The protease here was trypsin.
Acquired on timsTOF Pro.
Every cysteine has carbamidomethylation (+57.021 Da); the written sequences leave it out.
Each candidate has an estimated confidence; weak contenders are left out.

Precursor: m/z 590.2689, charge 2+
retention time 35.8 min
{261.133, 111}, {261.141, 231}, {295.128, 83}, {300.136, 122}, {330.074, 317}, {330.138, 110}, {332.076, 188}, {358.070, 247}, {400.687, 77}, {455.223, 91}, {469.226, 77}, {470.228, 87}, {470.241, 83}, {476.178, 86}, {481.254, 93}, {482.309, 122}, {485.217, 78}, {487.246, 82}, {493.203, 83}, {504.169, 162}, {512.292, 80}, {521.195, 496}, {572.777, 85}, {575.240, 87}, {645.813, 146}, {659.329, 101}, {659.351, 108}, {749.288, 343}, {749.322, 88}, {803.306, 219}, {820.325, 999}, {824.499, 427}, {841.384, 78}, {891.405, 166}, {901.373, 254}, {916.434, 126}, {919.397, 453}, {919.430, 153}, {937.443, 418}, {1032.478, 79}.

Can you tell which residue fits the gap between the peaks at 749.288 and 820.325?
The difference is 71.037, which corresponds to alanine (A), residue mass 71.037.

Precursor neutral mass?
That works out to 1178.523 Da: (m/z − 1.00728) × 2.

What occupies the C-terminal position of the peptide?
Glutamate (E).

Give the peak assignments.
y2+ at 261.141, b5+ at 521.195, b7+ at 749.288, b8+ at 820.325, b9+ at 919.397, b10+ at 1032.478, b5-NH3+ at 504.169, b8-NH3+ at 803.306, b9-H2O+ at 901.373, a5+ at 493.203, internal APM at 300.136

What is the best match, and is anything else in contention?
1. YGDNAPMAVIE, probability 0.99

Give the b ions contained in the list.
b5, b7, b8, b9 and b10.

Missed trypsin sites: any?
Missed cleavages: none.

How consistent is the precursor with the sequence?
The theoretical value, m/z 590.2712, yields a relative error of -3.8 ppm.

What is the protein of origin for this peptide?
Large ribosomal subunit protein bL17 (rplQ, B8H4G0), residues 104 to 114.